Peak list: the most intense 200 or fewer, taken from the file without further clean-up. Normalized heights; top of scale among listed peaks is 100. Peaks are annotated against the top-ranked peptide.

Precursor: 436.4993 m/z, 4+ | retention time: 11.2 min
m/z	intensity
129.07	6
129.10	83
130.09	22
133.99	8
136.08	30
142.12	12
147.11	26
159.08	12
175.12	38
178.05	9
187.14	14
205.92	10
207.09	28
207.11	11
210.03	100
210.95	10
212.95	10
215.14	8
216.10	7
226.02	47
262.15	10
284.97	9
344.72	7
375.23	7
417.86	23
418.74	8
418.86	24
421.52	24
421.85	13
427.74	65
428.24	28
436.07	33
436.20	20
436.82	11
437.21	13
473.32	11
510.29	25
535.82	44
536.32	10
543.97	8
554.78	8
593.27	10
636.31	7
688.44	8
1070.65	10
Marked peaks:
y1 175.12
y4 473.32
y6 688.44
y6++ 344.72
y10 1070.65
y10++ 535.82
y15+++ 510.29
y16+++ 543.97
b2 215.14
a2 187.14
int. GAS 216.10
y10++ iso1 536.32
Best candidate: LTGASDKPGEVSKLGKR (high, 90%)
Error: -0.3 ppm; Share of listed intensity explained: 21%; Source protein: Gamma-butyrobetaine dioxygenase (BBOX1, O75936); Neutral mass: 1741.968 Da; Residues the ladder does not order: G3-K7, P8-V11, S12-K13, L14-K16

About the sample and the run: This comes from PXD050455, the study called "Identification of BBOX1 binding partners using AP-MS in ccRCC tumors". Biological source: Homo sapiens. Conditions of this sample: material: cell-derived xenograft tumor; extract: HA-agarose immunoprecipitate, tryptic digest. The enzyme used for digestion was trypsin. Run on Q Exactive HF, fragmented with HCD.